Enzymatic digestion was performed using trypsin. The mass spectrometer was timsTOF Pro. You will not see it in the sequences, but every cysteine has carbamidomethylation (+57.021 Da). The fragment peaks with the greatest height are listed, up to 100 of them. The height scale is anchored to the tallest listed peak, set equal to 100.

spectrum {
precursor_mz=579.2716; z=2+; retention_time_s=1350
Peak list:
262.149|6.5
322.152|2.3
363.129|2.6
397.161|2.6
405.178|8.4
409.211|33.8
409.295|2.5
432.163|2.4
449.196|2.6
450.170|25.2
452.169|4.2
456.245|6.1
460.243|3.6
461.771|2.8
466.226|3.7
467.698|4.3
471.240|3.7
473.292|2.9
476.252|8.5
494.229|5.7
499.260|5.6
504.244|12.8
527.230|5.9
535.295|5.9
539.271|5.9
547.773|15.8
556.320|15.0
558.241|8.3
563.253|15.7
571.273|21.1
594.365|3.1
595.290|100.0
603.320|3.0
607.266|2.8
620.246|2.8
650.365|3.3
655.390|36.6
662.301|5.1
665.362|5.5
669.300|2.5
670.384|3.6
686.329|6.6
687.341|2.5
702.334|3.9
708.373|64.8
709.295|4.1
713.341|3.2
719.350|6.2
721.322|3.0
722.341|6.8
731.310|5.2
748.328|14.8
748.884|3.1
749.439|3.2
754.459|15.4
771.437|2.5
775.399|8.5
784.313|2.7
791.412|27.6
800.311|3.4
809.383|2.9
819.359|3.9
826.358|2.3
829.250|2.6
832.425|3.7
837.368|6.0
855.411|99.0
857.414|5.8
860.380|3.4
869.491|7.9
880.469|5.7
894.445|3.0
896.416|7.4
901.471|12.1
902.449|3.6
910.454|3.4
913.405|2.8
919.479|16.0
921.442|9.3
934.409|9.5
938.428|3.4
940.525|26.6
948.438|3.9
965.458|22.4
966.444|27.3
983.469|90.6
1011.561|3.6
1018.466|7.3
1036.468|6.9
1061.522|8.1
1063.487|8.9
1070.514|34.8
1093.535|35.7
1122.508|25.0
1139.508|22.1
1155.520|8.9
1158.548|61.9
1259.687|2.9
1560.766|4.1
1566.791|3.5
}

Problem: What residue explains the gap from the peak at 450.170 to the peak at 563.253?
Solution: The interval measures 113.083 and matches leucine or isoleucine (L/I), residue mass 113.084.

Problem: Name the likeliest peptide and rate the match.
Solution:
1) SSQM[+15.9949]IWFDK: 99%

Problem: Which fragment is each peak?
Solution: 595.290 = y4, 855.411 = y6, 983.469 = y7, 708.373 = y5, 1070.514 = y8, 409.211 = y3, 791.412 = y6-CH4SO, 966.444 = y7-NH3, 450.170 = b4, 965.458 = y7-H2O, 563.253 = b5, 432.163 = b4-H2O